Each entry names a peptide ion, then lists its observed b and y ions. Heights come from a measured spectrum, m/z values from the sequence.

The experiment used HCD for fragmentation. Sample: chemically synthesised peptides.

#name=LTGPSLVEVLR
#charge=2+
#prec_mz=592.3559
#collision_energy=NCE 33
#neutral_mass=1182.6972
Ion m/z|Abund|ion
969.5728|100|y9
615.3824|93|y5
516.3140|59|y4
456.7793|51|y8 2+
815.4985|51|y7
215.1390|42|b2
728.4665|40|y6
175.1190|36|y1
912.5513|31|y8
1070.6205|23|y10
485.2900|22|y9 2+
272.1605|14|b3
535.8138|12|y10 2+
288.2030|10|y2

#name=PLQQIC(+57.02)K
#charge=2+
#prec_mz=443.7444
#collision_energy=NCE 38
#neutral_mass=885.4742
Ion m/z|Abund|ion
307.1435|100|y2
420.2275|34|y3
211.1441|27|b2
339.2027|24|b3
467.2613|23|b4
147.1128|23|y1
789.4287|21|y6
676.3447|15|y5
548.2861|13|y4
580.3453|2|b5
395.2180|1|y6 2+

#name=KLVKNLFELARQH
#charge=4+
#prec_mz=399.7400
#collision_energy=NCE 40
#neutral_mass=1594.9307
Ion m/z|Abund|ion
156.0768|100|y1
624.3576|100|y5
511.2736|100|y4
753.4002|79|y6
900.4686|48|y7
312.6824|29|y5 2+
440.2365|29|y3
438.2748|27|b11 3+
450.7379|20|y7 2+
377.2037|16|y6 2+
1013.5527|13|y8
452.2578|11|y11 3+
341.2547|10|b3
256.1404|9|y4 2+
284.1353|8|y2
628.3489|8|y10 2+
1127.5956|8|y9
242.1863|7|b2
469.3497|6|b4
507.2800|5|y8 2+
564.3015|3|y9 2+
419.2350|2|y10 3+

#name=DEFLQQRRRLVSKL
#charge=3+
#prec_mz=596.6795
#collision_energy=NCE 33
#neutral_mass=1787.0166
Ion m/z|Abund|ion
245.0768|100|b2
132.1019|81|y1
772.4808|37|y12 2+
260.1969|30|y2
828.9683|30|b13 2+
764.9208|27|b12 2+
392.1452|23|b3
642.4045|14|y10 2+
615.3286|8|b9 2+
347.2289|8|y3
436.2954|7|y7 2+
578.3753|6|y9 2+
537.2780|6|b8 2+
505.2293|5|b4
721.4048|5|b11 2+
446.2973|3|y4
671.8705|3|b10 2+
837.0021|3|y13 2+
514.3460|3|y8 2+

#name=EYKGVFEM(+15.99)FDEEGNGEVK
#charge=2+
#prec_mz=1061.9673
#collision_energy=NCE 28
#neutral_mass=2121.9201
Ion m/z|Abund|ion
915.9144|100|y16 2+
1546.6366|86|y13
1702.7264|70|y15
577.2980|52|b5
1123.4902|52|y10
246.1812|52|y2
861.3948|50|y8
976.4218|46|y9
997.4460|42|y17 2+
1399.5682|41|y12
478.2296|35|b4
603.3097|35|y6
724.3665|25|b6
1262.5398|24|b10
147.1128|19|y1
732.3522|18|y7
1645.7051|18|y14
1000.4445|17|b8

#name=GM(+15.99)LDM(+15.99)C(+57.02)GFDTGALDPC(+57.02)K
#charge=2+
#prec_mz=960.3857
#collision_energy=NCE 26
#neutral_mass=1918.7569
Ion m/z|Abund|ion
404.1962|100|y3
519.2231|31|y4
1180.5303|22|y11
976.4404|21|y9
858.3573|20|y15 2+
205.0641|17|b2
861.4135|17|y8
1340.5609|15|y12
760.3658|15|y7
1516.5753|13|b14
632.3073|11|y5
580.2106|9|b5
740.2412|8|b6
1059.3580|7|b9
307.1435|7|y2
703.3444|6|y6
433.1751|6|b4
744.3018|6|y13 2+
318.1482|6|b3
1401.5483|6|b13
944.3311|6|b8
1123.5088|6|y10
1487.5963|5|y13
1160.4056|5|b10
1602.6233|5|y14
1288.4642|4|b12
147.1128|4|y1
801.8153|2|y14 2+
797.2626|2|b7

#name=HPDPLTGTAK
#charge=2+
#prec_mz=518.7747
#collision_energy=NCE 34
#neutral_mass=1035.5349
Ion m/z|Abund|ion
687.4036|100|y7
235.1190|64|b2
899.4833|60|y9
147.1128|50|y1
450.2453|36|y9 2+
802.4305|28|y8
350.1459|23|b3
477.2667|17|y5
218.1499|15|y2
344.2054|14|y7 2+
376.2191|12|y4
819.3995|11|b8
560.2827|8|b5
890.4366|8|b9
718.3519|7|b7
319.1976|5|y3

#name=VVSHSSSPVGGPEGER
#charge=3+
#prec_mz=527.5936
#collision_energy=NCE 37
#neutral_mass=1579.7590
Ion m/z|Abund|ion
701.3213|100|y7
684.3311|38|b7
294.1428|34|y5 2+
361.1830|26|y3
587.2784|24|y5
490.2256|19|y4
648.3024|15|y13 2+
644.2998|14|y6
175.1190|10|y1
800.3897|10|y8
510.2671|6|b5
423.2350|5|b4
199.1441|3|b2
597.2991|3|b6
391.1956|3|b8 2+
322.6536|3|y6 2+
897.4424|2|y9
304.1616|2|y2
880.4523|2|b9
781.3839|2|b8
639.3097|1|b14 2+
449.2249|1|y9 2+
994.4952|1|b11
342.6692|1|b7 2+
741.3526|1|y15 2+
1158.5386|1|y12
937.4738|1|b10
1071.5065|1|y11
984.4745|1|y10
691.8184|1|y14 2+
286.1761|1|b3
351.1643|1|y7 2+
255.6372|1|b5 2+

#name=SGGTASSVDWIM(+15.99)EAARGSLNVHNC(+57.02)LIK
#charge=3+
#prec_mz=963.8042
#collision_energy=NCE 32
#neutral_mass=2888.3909
Ion m/z|Abund|ion
1122.0566|100|y19 2+
1258.6228|75|y22 2+
202.0822|60|b3
303.1299|59|b4
971.5035|54|y17 2+
1215.1068|40|y21 2+
647.3545|39|y5
374.1670|36|b5
1064.5431|34|y18 2+
784.4134|32|y6
1171.5908|31|y20 2+
914.9615|29|y16 2+
145.0608|26|b2
1294.1414|23|y23 2+
147.1128|23|y1
533.3116|21|y4
883.4818|21|y7
1373.1760|18|y25 2+
997.5248|17|y8

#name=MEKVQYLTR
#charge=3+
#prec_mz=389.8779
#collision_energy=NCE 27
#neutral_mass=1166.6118
Ion m/z|Abund|ion
552.3140|100|y4
389.2507|90|y3
779.4410|85|y6
680.3726|84|y5
276.1666|61|y2
454.2716|59|y7 2+
518.7929|58|y8 2+
175.1190|27|y1
261.0904|8|b2
616.3123|6|b5
488.2537|5|b4
276.6606|3|y4 2+
340.6899|2|y5 2+
195.1290|2|y3 2+
907.5359|1|y7
308.6598|1|b5 2+
138.5870|1|y2 2+

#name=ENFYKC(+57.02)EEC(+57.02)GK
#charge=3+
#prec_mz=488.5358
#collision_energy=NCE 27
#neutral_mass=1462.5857
Ion m/z|Abund|ion
455.6915|100|y7 2+
537.2231|86|y8 2+
610.7574|76|y9 2+
782.2808|39|y6
493.2075|26|y4
364.1649|23|y3
622.2501|20|y5
667.7788|14|y10 2+
204.1343|9|y2
910.3757|8|y7
391.6440|8|y6 2+
244.0928|7|b2
147.1128|4|y1
1073.4391|2|y8
391.1612|1|b3